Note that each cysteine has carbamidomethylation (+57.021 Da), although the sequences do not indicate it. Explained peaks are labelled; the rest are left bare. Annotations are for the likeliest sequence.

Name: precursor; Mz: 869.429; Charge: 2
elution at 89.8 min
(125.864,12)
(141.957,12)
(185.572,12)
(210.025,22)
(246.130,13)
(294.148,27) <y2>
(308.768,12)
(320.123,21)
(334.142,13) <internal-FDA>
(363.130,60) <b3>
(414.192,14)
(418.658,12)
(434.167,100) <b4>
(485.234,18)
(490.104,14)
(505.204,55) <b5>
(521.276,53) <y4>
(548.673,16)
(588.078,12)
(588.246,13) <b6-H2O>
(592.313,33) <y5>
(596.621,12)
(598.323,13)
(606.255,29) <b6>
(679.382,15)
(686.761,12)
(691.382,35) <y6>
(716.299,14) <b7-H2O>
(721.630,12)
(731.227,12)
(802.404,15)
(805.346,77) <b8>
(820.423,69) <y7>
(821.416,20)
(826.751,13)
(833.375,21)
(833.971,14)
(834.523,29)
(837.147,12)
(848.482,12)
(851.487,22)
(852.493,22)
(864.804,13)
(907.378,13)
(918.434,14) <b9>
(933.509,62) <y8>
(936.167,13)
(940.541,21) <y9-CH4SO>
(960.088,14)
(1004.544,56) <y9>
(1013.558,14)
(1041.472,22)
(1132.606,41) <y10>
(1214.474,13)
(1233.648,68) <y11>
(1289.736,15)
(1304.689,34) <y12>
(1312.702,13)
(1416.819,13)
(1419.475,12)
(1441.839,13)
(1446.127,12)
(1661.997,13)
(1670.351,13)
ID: [Carbamyl]-GFDAATQAIEVANLM[Oxidation]K
Certainty: 0.90
Close rivals: nothing close
Modifications: carbamylation on the N-terminus and oxidation on M15; Formula: C74H120N20O26S; Taxon: Dehalococcoides mccartyi; Observed mass: 1736.843 Da

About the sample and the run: Origin (species): Dehalococcoides mccartyi CBDB1. Recorded for this sample: strain: CBDB1; material: cells; medium: carbonate-buffered synthetic medium with acetate, hydrogen and 1,2,3-trichlorobenzene. Digest: trypsin.